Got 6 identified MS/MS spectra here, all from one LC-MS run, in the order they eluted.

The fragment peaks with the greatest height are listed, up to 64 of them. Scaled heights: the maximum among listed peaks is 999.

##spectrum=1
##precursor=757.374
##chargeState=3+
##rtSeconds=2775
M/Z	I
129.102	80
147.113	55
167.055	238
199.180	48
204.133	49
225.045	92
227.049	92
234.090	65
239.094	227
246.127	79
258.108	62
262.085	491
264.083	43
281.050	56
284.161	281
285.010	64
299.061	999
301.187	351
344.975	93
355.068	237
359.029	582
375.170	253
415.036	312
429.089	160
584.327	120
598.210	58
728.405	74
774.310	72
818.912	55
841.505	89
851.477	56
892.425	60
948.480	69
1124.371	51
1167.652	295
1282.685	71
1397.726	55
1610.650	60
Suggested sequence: TC(cam)LLEQENDPTQLRSPSPGK
Posterior probability: 0.90
PTMs: carbamidomethylation on C2
Molecular formula: C94H156N28O35S
Monoisotopic mass: 2269.1009 Da
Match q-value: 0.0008
Observed mass: 2269.100 Da
Matched peaks: 147.113 y(1), 204.133 y(2), 301.187 y(3), 728.405 y(7), 841.505 y(8), 1167.652 y(11), 584.327 y(11)²⁺, 1282.685 y(12), 948.480 y(17)²⁺, 262.085 b(2), 375.170 b(3), 129.102 y(1)-H2O, 284.161 y(3)-NH3, 818.912 y(15)-NH3²⁺, 234.090 a(2)

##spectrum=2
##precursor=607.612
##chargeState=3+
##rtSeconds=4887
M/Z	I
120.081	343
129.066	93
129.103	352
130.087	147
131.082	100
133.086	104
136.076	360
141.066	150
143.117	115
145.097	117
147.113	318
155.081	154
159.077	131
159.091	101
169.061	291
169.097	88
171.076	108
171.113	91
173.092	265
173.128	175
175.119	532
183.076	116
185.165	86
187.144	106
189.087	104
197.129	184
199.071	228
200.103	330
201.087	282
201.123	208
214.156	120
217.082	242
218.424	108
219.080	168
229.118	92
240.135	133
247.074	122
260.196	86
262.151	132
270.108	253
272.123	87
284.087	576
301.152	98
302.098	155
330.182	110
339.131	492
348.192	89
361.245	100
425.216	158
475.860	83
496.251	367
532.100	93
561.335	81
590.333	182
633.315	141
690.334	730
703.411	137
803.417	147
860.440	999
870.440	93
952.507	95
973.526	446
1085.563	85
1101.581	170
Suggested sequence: EGDMDTAQLGLGHAYSR
Posterior probability: 0.99
PTMs: none
Molecular formula: C75H117N23O28S
Monoisotopic mass: 1819.8159 Da
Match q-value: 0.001
Observed mass: 1819.814 Da
Matched peaks: 175.119 y(1), 262.151 y(2), 425.216 y(3), 496.251 y(4), 633.315 y(5), 690.334 y(6), 803.417 y(7), 860.440 y(8), 973.526 y(9), 1101.581 y(10), 302.098 b(3), 169.061 b(2)-H2O, 284.087 b(3)-H2O, 159.077 a(2), 143.117 LG-CO internal, 145.097 TA-CO internal, 155.081 TA-H2O internal, 171.113 LG internal, 173.092 TA internal, 189.087 DT-CO internal, 199.071 DT-H2O internal, 200.103 AQ internal, 217.082 DT internal, 219.080 DM-CO internal, 247.074 DM internal, 301.152 TAQ internal, 136.076 imm. Y

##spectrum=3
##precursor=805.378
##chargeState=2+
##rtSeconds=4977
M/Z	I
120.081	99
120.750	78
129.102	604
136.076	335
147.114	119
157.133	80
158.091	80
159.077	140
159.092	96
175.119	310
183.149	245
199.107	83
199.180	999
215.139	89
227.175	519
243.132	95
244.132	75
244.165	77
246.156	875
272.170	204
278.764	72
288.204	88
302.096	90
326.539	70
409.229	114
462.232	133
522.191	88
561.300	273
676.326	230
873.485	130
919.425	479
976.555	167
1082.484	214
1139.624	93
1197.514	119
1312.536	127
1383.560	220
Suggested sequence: LLADDYGWDVTDAR
Posterior probability: 0.99
PTMs: none
Molecular formula: C71H104N18O25
Monoisotopic mass: 1608.7420 Da
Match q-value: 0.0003
Observed mass: 1608.741 Da
Matched peaks: 175.119 y(1), 246.156 y(2), 462.232 y(4), 561.300 y(5), 676.326 y(6), 919.425 y(8), 1082.484 y(9), 1197.514 y(10), 1312.536 y(11), 1383.560 y(12), 227.175 b(2), 158.091 y(1)-NH3, 199.180 a(2), 302.096 ADD internal, 136.076 imm. Y, 159.092 imm. W

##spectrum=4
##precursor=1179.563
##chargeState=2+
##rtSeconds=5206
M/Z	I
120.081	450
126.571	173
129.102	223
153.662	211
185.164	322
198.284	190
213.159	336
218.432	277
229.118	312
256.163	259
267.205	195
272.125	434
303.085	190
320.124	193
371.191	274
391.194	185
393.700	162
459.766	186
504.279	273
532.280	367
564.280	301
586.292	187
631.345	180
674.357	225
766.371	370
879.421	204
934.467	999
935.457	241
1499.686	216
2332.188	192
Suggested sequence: VLFDGVVEYEDGTPATTSQMAK
Posterior probability: 0.90
PTMs: none
Molecular formula: C103H160N24O37S
Monoisotopic mass: 2357.1097 Da
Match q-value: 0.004
Observed mass: 2357.111 Da
Matched peaks: 564.280 y(5), 766.371 y(7), 934.467 y(9), 1499.686 y(14), 213.159 b(2), 532.280 b(5), 631.345 b(6), 129.102 y(1)-H2O, 185.164 a(2), 504.279 a(5), 229.118 VE internal, 256.163 GVV internal, 272.125 DGV internal, 320.124 FDG internal, 371.191 DGVV internal, 120.081 imm. F

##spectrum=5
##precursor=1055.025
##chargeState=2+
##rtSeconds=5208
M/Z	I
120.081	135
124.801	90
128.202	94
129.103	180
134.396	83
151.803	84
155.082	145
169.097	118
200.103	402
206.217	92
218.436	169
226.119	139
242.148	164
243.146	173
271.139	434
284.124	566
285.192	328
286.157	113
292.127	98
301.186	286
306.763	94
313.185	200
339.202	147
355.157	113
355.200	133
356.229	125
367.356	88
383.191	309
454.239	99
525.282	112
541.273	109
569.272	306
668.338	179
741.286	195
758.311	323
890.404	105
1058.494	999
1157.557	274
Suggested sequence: AGAIAPADVWVPAGNTGMEPGK
Posterior probability: 0.90
PTMs: none
Molecular formula: C93H145N25O29S
Monoisotopic mass: 2108.0361 Da
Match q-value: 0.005
Observed mass: 2108.035 Da
Matched peaks: 301.186 y(3), 890.404 y(9), 1058.494 y(11), 1157.557 y(12), 200.103 b(3), 313.185 b(4), 129.103 y(1)-H2O, 285.192 a(4), 226.119 PAG internal, 242.148 GAI internal, 284.124 PAD internal, 383.191 PADV internal, 569.272 PADVW internal, 668.338 PADVWV internal

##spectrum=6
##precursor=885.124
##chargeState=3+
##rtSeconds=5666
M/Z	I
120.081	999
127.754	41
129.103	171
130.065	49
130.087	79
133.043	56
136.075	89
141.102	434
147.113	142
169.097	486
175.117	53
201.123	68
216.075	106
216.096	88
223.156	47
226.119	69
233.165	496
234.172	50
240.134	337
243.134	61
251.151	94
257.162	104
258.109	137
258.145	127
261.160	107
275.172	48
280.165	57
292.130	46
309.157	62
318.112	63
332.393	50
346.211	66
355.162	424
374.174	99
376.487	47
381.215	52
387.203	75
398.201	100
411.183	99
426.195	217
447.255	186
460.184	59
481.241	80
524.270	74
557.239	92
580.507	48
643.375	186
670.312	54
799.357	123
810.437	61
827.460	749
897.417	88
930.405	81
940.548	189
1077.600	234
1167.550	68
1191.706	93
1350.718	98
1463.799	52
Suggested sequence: FLPAADAMLEMIC(cam)IHLPSPVTAQK
Posterior probability: 0.90
PTMs: carbamidomethylation on C13
Molecular formula: C119H193N29O33S3
Monoisotopic mass: 2652.3478 Da
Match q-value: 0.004
Observed mass: 2652.350 Da
Matched peaks: 147.113 y(1), 275.172 y(2), 346.211 y(3), 447.255 y(4), 643.375 y(6), 827.460 y(8), 940.548 y(9), 1077.600 y(10), 1350.718 y(12), 1463.799 y(13), 261.160 b(2), 129.103 y(1)-H2O, 130.087 y(1)-NH3, 257.162 y(2)-H2O, 258.145 y(2)-NH3, 810.437 y(8)-NH3, 233.165 a(2), 141.102 PA-CO internal, 169.097 PA internal, 201.123 VT internal, 223.156 IH-CO internal, 240.134 PAA internal, 243.134 LE internal, 251.151 IH internal, 258.109 AAD internal, 318.112 DAM internal, 355.162 PAAD internal, 374.174 MLE internal, 381.215 PSPV internal, 387.203 IC(cam)I internal, 411.183 C(cam)IH internal, 426.195 PAADA internal, 557.239 PAADAM internal, 120.081 imm. F, 133.043 imm. C(cam)

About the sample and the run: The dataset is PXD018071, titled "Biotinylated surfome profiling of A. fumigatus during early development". Origin (species): Aspergillus fumigatus CEA10. Sample details: strain: CEA10; extract: SDS buffer extract. Digestion: trypsin. The instrument in this experiment was Q Exactive HF.